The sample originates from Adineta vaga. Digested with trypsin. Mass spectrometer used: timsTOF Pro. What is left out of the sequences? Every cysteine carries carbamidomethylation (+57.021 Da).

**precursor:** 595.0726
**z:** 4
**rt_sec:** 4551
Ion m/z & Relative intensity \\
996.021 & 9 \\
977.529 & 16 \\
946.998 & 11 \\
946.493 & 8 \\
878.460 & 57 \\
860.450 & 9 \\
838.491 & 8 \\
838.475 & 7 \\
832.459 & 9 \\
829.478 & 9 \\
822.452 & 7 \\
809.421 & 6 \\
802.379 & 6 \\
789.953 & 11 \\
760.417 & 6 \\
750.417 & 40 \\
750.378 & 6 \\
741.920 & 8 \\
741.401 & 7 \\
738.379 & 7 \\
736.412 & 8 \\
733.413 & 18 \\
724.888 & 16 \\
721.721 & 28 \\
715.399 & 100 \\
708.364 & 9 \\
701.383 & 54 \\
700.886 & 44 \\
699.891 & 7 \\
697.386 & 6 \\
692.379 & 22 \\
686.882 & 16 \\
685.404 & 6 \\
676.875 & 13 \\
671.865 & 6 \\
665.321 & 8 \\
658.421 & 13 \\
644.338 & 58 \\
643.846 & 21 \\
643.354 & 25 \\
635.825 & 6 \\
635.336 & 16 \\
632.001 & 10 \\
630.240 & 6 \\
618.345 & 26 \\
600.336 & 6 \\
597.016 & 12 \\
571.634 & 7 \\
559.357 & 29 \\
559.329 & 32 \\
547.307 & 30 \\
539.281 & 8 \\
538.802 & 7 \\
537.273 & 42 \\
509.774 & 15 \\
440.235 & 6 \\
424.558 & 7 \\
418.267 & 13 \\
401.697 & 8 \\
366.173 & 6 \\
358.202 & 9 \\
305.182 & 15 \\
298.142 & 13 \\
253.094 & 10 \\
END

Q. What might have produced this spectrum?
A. TLTAVHDAILHDLVYPAEITGK, probability 0.99

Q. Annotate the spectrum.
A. y7 (715.399), b12^2+ (644.338), y8 (878.460), b13^2+ 13C (701.383), b13^2+ (700.886), b14^2+ (750.417), y5 (547.307), y20^3+ (721.721), y6 (618.345), b12-18^2+ (635.336), y9 (977.529), y3 (305.182), y4 (418.267), internal PAE (298.142), y17^2+ 13C (946.998), internal HD (253.094), y7^2+ (358.202), y8-18 (860.450), y17^2+ (946.493), b7 (738.379), b14-18^2+ (741.401), y7-18 (697.386), y6-18 (600.336), b8 (809.421)